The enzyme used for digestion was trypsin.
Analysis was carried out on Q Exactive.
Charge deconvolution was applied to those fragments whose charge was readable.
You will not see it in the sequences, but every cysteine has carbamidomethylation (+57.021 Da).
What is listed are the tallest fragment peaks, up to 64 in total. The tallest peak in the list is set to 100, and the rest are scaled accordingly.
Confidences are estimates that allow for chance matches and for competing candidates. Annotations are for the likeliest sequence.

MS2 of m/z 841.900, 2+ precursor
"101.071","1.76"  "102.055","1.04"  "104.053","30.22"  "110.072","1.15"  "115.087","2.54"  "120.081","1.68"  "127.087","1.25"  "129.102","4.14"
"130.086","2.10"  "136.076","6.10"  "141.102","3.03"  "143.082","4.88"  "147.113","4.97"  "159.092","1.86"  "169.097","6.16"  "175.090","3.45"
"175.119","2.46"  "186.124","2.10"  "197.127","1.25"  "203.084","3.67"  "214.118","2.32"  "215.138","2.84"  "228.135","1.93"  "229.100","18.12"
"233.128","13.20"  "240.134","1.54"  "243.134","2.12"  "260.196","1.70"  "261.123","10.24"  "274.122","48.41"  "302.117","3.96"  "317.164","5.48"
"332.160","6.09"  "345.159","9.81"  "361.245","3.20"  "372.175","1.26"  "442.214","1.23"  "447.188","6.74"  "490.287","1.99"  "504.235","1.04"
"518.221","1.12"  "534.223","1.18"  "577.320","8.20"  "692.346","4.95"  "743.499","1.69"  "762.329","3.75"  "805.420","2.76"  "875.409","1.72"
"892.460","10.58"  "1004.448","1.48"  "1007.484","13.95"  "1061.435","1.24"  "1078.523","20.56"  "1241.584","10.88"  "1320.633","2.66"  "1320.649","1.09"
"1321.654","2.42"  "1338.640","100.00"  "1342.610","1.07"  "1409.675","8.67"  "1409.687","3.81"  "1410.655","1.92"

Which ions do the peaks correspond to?
* 147.11 = y1 +K
* 260.20 = y2 +L
* 361.25 = y3 +T
* 490.29 = y4 +E
* 577.32 = y5 +S
* 692.35 = y6 +D
* 805.42 = y7 +L
* 892.46 = y8 +S
* 1007.48 = y9 +D
* 1078.52 = y10 +A
* 1241.58 = y11 +Y
* 1338.64 = y12 +P
* 1409.68 = y13 +A
* 143.08 = b2 +AA
* 274.12 = b3 +M
* 345.16 = b4 +A
* 442.21 = b5 +P
* 129.10 = y1-H2O
* 130.09 = y1-NH3
* 1320.63 = y12-H2O
* 115.09 = a2
* 317.16 = a4
* 141.10 = int. AP-CO
* 169.10 = int. AP
* 175.09 = int. AM-CO
* 197.13 = int. TL-H2O
* 203.08 = int. AM
* 215.14 = int. TL
* 233.13 = int. PY-CO
* 261.12 = int. PY
* 332.16 = int. APY
* 447.19 = int. PYAD
* 102.06 = imm E
* 104.05 = imm M
* 136.08 = imm Y

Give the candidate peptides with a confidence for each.
AAMAPYADSLDSETLK
Estimated confidence: confident, 99%
Alternative assignments: nothing close